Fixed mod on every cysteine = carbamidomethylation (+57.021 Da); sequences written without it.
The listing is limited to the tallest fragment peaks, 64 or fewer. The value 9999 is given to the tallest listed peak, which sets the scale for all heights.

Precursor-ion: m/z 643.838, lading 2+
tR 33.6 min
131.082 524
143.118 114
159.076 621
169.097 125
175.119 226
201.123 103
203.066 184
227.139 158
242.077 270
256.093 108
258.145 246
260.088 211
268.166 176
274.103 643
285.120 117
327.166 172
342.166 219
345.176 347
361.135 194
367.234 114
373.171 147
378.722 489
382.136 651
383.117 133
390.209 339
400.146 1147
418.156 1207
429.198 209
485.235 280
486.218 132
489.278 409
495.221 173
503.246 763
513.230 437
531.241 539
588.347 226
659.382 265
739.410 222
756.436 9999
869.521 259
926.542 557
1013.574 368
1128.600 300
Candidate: SADSGIPAVVSQR
Reliability: 99%
Elemental formula: C53H91N17O20
Calculated monoisotopic mass: 1285.6626 Da
Matched intensity: 88%
Cleavages seen: 10 of 12
From protein: Sll0933 protein (sll0933, P72865)
Position in protein: 46-58
Measured neutral mass: 1285.661 Da
Peak labels:
* 175.119 = y1+
* 390.209 = y3+
* 489.278 = y4+
* 588.347 = y5+
* 659.382 = y6+
* 756.436 = y7+
* 378.722 = y7++
* 869.521 = y8+
* 926.542 = y9+
* 1013.574 = y10+
* 1128.600 = y11+
* 159.076 = b2+
* 274.103 = b3+
* 361.135 = b4+
* 418.156 = b5+
* 531.241 = b6+
* 739.410 = y7-NH3+
* 256.093 = b3-H2O+
* 400.146 = b5-H2O+
* 513.230 = b6-H2O+
* 131.082 = a2+
* 503.246 = a6+
* 169.097 = PA internal
* 203.066 = DS internal
* 242.077 = DSG-H2O internal
* 258.145 = SGI internal
* 260.088 = DSG internal
* 268.166 = GIP internal
* 367.234 = PAVV internal
* 373.171 = DSGI internal

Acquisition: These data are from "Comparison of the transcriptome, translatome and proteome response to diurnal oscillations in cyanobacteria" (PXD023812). Sample organism: Synechocystis sp. PCC 6803 substr. GT-I. Recorded for this sample: strain: PCC 6803 substrain GT-I; material: cells; medium: BG-11; setting: turbidostat photobioreactor, artificial day-night light regime, 7% CO2. enzyme=trypsin. Instrument: Q Exactive HF, HCD.